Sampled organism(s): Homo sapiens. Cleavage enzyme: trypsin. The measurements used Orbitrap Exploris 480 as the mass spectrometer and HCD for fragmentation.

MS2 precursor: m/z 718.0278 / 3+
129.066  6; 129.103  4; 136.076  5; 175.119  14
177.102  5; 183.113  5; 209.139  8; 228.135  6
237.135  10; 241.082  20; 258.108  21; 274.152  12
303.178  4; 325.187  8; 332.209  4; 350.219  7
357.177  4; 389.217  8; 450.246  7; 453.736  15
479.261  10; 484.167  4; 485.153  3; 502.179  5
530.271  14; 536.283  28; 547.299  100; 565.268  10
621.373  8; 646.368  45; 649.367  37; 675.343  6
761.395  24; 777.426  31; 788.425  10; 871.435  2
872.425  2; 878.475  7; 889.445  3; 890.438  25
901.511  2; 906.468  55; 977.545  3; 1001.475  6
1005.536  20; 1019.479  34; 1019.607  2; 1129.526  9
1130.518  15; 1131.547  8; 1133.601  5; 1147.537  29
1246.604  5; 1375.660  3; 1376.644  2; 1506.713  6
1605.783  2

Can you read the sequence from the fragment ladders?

Precursor record: m/z 718.0278 | charge 3+ | neutral mass 2151.062 Da.

y ions: C-terminus first, starting mass water plus a proton (19.018):
y1 175.119: +156.101 = R
y2 303.178: +128.059 = Q
y3 450.246: +147.068 = F
y4 547.299: +97.053 = P
y5 646.368: +99.069 = V
y6 761.395: +115.027 = D
y7 890.438: +129.043 = E
y8 1019.479: +129.041 = E
y9 1147.537: +128.058 = Q
y10 1246.604: +99.067 = V
y11 1375.660: +129.056 = E
What remains between the final y ion and the whole peptide (MH+)? 776.41 = a stretch that the mass alone does not identify

Reading the b ions from the N-terminus, with a proton (1.007) as the start:
b2 237.135: +236.128 = a gap that fits H + V (order open)
b3 350.219: +113.084 = L/I
b4 479.261: +129.042 = E
b5 536.283: +57.022 = G
b6 649.367: +113.084 = L/I
b7 777.426: +128.059 = Q
b8 906.468: +129.042 = E
b9 1005.536: +99.068 = V
b10 1133.601: +128.065 = Q
b ion 1506.713: +373.112 = a stretch that the mass alone does not identify
b ion 1605.783: +99.070 = V

From these steps alone: [236.128]LEGLQEVQEEDVPFQR. L = Leu or Ile.

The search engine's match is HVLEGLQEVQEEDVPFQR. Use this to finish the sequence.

236.128 Da is HV, whose residues add up to 236.127.
The whole peptide comes to 2151.060 Da, against 2151.062 measured.

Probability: 0.99
Fragment annotation:
mz,ion
175.119,y1 +R
303.178,y2 +Q
450.246,y3 +F
547.299,y4 +P
274.152,y4++
646.368,y5 +V
761.395,y6 +D
890.438,y7 +E
1019.479,y8 +E
1147.537,y9 +Q
1246.604,y10 +V
1375.660,y11 +E
237.135,b2 +HV
350.219,b3 +L
479.261,b4 +E
536.283,b5 +G
649.367,b6 +L
325.187,b6++
777.426,b7 +Q
389.217,b7++
906.468,b8 +E
453.736,b8++
1005.536,b9 +V
1133.601,b10 +Q
1506.713,b13 +EED
1605.783,b14 +V
530.271,y4-NH3
872.425,y7-H2O
1001.475,y8-H2O
1129.526,y9-H2O
1130.518,y9-NH3
565.268,y9-H2O++
332.209,b3-H2O
889.445,b8-NH3
209.139,a2
621.373,a6
878.475,a8
977.545,a9
228.135,internal VQ
258.108,internal QE
357.177,internal QEV
502.179,internal QEED